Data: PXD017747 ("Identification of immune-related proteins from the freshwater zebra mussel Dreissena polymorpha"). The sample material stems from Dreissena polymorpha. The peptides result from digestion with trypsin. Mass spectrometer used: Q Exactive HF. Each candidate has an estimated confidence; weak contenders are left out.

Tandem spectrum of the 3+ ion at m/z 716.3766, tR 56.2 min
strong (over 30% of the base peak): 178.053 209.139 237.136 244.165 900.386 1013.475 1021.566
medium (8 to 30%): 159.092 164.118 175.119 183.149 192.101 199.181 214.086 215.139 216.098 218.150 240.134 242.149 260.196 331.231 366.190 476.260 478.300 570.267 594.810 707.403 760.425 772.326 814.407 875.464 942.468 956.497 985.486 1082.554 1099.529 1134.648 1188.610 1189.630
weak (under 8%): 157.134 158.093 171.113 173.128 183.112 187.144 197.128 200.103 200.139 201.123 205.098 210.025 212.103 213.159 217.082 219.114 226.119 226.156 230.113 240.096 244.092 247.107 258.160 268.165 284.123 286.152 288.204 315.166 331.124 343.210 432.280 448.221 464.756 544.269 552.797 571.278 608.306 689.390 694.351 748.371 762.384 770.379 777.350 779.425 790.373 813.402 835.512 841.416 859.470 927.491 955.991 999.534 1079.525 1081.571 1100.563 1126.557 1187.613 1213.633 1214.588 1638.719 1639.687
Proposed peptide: HVFGESDQLIGEKTQFALK (secure, 99%)
Mods: none
Theoretical neutral mass: 2146.1059 Da
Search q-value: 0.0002
Protein match: Triosephosphate isomerase (DPMN_130330, A0A9D4H4Y6)
Position in protein: 101-119
Precursor neutral mass: 2146.108 Da
Order taken from the database: H1-V2, F3-E5, S6-D7, G11-E12, T14-Q15, L18-K19
Peak annotations: 209.139 -> a2, 237.136 -> b2, 260.196 -> y2, 315.166 -> internal-GEK, 331.124 -> internal-SDQ, 331.231 -> y3, 366.190 -> b3-H2O, 448.221 -> internal-TQFA, 478.300 -> y4, 570.267 -> b5, 689.390 -> y6-H2O, 707.403 -> y6, 762.384 -> b14-H2O++, 772.326 -> b7, 835.512 -> y7, 900.386 -> b8, 955.991 -> y17++, 1013.475 -> b9, 1021.566 -> y9, 1126.557 -> b10, 1134.648 -> y10